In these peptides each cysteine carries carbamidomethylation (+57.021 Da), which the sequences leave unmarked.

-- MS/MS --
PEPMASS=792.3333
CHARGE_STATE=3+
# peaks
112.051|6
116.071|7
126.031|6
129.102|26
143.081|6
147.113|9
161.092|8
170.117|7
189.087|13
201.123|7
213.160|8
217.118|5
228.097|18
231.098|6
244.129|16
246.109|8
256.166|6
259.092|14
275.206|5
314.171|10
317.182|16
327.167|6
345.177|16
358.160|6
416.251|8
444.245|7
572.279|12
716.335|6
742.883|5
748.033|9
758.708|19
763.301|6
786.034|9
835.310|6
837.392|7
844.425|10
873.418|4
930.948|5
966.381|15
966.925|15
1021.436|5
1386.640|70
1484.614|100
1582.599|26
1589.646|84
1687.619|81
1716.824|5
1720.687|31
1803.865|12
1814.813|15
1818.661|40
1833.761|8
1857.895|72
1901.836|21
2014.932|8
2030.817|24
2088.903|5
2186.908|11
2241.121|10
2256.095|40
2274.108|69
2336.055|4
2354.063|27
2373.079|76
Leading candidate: STGVVIMPTGES[+79.9663]DDEEDEEKK
Confidence: favoured, 75%
Other possibilities: STGVVIMPT[+79.9663]GESDDEEDEEKK (outside chance, 15%)
Positional isomers that this scan does not fully resolve.
Taxon: Exaiptasia diaphana
Interpreted peaks (first sequence): y14-H3PO4 = 1589.646, y14 = 1687.619, y15 = 1818.661, y15-H3PO4 = 1720.687, y1-H2O = 129.102, y17 = 2030.817, b3-H2O = 228.097, b4 = 345.177, a4 = 317.182, y16(2+) = 966.381, y17-H3PO4(2+) = 966.925, b2 = 189.087, y19 = 2186.908, y1 = 147.113, y16-H3PO4 = 1833.761, b3 = 246.109, a2 = 161.092, a5 = 416.251, b5 = 444.245, y14-H2O(2+) = 835.310, int GVV = 256.166, b4-H2O = 327.167, y8 = 1021.436, y2 = 275.206

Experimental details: Origin (species): Exaiptasia diaphana. Sample conditions: material: whole anemones; extract: TiO2 phosphopeptide enrichment after high pH fractionation. Digestion protease: trypsin. Note that fragments of known charge are reported as if singly charged.